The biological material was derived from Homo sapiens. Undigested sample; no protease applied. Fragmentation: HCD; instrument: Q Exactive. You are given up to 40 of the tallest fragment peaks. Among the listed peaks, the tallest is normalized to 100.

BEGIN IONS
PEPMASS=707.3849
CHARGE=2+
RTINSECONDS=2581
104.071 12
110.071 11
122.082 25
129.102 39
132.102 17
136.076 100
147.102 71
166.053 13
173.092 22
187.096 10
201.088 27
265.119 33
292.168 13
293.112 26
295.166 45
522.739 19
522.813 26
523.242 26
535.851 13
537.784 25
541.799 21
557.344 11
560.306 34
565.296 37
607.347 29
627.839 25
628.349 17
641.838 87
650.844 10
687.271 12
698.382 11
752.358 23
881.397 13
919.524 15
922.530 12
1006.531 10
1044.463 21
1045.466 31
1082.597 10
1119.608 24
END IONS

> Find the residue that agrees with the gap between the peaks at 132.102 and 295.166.
With a residue mass of 163.063, tyrosine (Y) matches the gap of 163.064.

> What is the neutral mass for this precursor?
Multiplying (m/z − 1.00728) by 2 gives a neutral mass of 1412.755 Da.

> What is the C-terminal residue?
Leucine or isoleucine, L/I.

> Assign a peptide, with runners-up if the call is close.
AEYKKKEELYL (secure)

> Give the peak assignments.
132.102 -> y1, 295.166 -> y2, 922.530 -> y7, 607.347 -> y9++, 201.088 -> b2, 1006.531 -> b8, 1119.608 -> b9, 560.306 -> b9++, 641.838 -> b10++, 173.092 -> a2, 698.382 -> precursor-H2O++, 265.119 -> internal-EY-CO, 292.168 -> internal-YK, 293.112 -> internal-EY, 136.076 -> immonium Y

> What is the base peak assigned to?
Assignment for m/z 136.076: immonium Y, i.e. the immonium ion of tyrosine.

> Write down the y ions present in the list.
y1, y2, y7 and y9.